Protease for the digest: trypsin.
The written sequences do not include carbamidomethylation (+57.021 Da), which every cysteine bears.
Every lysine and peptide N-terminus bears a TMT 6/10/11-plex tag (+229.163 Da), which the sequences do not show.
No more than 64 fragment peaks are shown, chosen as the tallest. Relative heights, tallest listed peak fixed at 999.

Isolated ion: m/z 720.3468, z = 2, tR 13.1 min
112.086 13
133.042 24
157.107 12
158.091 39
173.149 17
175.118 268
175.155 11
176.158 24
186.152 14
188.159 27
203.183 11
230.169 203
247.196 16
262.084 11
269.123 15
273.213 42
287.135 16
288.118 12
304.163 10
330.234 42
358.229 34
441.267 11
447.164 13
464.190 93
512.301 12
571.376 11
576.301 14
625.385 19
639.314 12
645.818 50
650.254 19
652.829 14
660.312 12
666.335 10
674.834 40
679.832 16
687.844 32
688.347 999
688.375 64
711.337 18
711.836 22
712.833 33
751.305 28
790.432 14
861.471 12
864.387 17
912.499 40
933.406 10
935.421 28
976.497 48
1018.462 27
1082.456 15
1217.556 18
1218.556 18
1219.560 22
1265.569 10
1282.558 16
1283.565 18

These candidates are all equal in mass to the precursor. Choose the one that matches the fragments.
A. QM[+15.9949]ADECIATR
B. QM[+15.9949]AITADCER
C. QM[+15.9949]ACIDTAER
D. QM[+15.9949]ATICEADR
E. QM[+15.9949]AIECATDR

Answer: B, QM[+15.9949]AITADCER. Per candidate, the matched b and y ions number 7 for A, 14 for B, 8 for C, 9 for D and 8 for E.

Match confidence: secure
Fragment ions:
imm. R-NH3	112.086
imm. C(cam)	133.042
y1-H2O+	157.107
y1-NH3+	158.091
y1+	175.118
tag ion	230.169
y2-NH3+	287.135
internal TAD	288.118
y2+	304.163
a1+	330.234
b1+	358.229
b2-CH4SO+	441.267
y3-NH3+	447.164
y3+	464.190
b3-CH4SO+	512.301
b3+	576.301
b4-CH4SO+	625.385
y5+	650.254
precursor-CH4SO++	688.347
precursor-H2O++	711.337
precursor-NH3++	711.836
y6+	751.305
b5+	790.432
b6+	861.471
y7+	864.387
b7-CH4SO+	912.499
y8+	935.421
b7+	976.497
y9-CH4SO+	1018.462
y9+	1082.456
b9+	1265.569